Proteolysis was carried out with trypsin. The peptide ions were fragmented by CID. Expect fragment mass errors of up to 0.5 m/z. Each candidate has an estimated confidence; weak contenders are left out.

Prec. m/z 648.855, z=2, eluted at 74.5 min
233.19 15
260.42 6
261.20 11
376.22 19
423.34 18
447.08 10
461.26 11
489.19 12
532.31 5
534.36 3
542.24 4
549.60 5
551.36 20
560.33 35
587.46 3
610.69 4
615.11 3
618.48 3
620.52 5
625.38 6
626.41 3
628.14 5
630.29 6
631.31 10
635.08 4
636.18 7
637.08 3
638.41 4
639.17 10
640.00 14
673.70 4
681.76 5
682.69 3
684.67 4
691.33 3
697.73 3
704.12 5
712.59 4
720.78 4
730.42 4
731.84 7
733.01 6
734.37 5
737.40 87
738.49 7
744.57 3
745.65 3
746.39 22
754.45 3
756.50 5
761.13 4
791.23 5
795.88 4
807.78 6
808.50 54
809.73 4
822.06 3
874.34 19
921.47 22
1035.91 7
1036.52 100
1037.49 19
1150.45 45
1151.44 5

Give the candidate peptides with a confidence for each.
FIDLAWQYLK
Certainty: very strong
Also possible: none found

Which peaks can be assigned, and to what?
y3: 423.34
y4: 551.36
y5: 737.40
y6: 808.50
y7: 921.47
y8: 1036.52
b2: 261.20
b3: 376.22
b4: 489.19
b5: 560.33
b6: 746.39
b7: 874.34
b9: 1150.45
y4-17: 534.36
b5-18: 542.24
a2: 233.19
a5: 532.31
a4 or y7^2: 461.26
precursor-18^2: 640.00
y5 13C: 738.49
b9 13C: 1151.44

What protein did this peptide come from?
Alpha-N-acetylglucosaminidase (CGI_10021969, K1QMS4), residues 522 to 531; number of other genes with the same peptide: 7.

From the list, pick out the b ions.
b2, b3, b4, b5, b6, b7 and b9.

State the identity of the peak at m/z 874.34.
At m/z 874.34 the ion is b7, which denotes the first 7 residues (FIDLAWQ), charge 1+.